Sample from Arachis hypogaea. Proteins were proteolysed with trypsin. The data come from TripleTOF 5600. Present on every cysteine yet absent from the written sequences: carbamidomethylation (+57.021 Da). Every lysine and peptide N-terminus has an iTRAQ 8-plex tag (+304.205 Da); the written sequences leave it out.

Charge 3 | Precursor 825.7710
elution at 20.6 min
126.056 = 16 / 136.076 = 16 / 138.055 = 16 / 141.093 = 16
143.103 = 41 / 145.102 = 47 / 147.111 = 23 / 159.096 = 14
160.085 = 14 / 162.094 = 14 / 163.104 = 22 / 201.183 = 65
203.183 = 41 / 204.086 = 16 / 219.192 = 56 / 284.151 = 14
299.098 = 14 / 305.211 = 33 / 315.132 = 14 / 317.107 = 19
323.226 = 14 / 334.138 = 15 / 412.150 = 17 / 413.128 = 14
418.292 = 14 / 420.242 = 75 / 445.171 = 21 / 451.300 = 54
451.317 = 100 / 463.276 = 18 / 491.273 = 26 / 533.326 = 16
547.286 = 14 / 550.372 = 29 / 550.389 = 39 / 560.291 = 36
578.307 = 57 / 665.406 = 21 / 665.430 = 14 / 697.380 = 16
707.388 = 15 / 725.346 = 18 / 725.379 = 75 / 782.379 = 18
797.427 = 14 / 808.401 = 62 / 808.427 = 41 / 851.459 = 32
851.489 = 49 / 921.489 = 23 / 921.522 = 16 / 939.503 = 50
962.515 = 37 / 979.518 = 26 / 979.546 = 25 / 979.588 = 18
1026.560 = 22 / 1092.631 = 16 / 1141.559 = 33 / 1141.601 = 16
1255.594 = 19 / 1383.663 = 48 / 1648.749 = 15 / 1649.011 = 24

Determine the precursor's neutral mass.
Computed: 2474.291 Da. Method: (m/z − 1.00728) × 3.

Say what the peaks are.
451.317 → y1 +K
550.389 → y2 +V
665.406 → y3 +D
851.489 → y5 +GE
979.546 → y6 +Q
1092.631 → y7 +I
420.242 → b1 +D
491.273 → b2 +A
578.307 → b3 +S
725.379 → b4 +F
939.503 → b6 +TI
1026.560 → b7 +S
1141.559 → b8 +D
1255.594 → b9 +N
1383.663 → b10 +Q
962.515 → y6-NH3
560.291 → b3-H2O
808.427 → b5-H2O
921.489 → b6-H2O
463.276 → a2
697.380 → a4
299.098 → internal SDN-H2O
317.107 → internal SDN
305.211 → tag ion

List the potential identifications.
  DASFTISDNQIQGEDVK - 0.99

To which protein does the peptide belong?
Glycosyl hydrolase family 13 catalytic domain-containing protein (Ahy_A09g042770, A0A445BGR2), residues 114 to 130; number of other genes with the same peptide: 1.

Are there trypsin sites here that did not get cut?
No.

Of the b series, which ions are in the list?
b1, b2, b3, b4, b6, b7, b8, b9 and b10.